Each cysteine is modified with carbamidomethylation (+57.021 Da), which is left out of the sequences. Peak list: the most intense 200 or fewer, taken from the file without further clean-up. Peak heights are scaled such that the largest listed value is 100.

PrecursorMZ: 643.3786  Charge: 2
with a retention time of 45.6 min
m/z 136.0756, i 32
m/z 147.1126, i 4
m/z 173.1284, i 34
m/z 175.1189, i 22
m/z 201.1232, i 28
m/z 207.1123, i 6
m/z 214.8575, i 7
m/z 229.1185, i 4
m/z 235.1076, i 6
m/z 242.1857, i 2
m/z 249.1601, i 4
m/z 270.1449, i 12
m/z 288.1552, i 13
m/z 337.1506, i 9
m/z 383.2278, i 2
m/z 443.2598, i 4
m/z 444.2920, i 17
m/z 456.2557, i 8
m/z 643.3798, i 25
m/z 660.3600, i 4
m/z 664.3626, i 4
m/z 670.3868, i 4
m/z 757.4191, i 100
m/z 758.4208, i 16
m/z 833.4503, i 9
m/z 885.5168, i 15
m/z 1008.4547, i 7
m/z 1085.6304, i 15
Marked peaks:
757.42,y7
173.13,a2
201.12,b2
643.38,p²⁺
175.12,y1
444.29,y4
758.42,y7 iso1
1085.63,y10
885.52,y8
288.16,b3
270.14,b3-H2O
443.26,y8²⁺
383.23,b4-H2O
242.19,int. LK
Assignment: TVSLKPTDGLVR
Reliability: almost certain
Precursor mass error: +1.9 ppm; Share of listed intensity explained: 74%; Cleavages seen: 6 of 11; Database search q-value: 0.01; Precursor neutral mass: 1284.743 Da; Residues whose order the peaks leave open: T1-V2, P6-D8, G9-V11

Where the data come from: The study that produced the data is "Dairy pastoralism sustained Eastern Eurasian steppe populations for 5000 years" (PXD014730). Conditions of this sample: organism: Homo sapiens (ancient); material: dental calculus; extract: demineralized, SP3 protein extraction. The proteins were cleaved with trypsin. Instrument of acquisition: Q Exactive.